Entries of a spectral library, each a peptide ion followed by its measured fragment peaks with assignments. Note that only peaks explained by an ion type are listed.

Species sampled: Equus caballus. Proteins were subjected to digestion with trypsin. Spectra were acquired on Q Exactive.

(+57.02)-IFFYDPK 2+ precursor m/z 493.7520
130.0864	15	y1-NH3
136.0758	42	Imm-Y
143.1180	100	a1
147.1128	28	y1
171.1128	19	b1
226.1550	15	y2-H2O
244.1656	82	y2
267.1491	11	internal-FF-CO
279.0975	2	internal-YD
290.1862	31	a2
295.1440	8	internal-FF
318.1810	10	b2
359.1922	2	y3
426.1653	4	internal-FYD
522.2554	2	y4
669.3246	5	y5
816.3945	3	y6
Reliability: 90%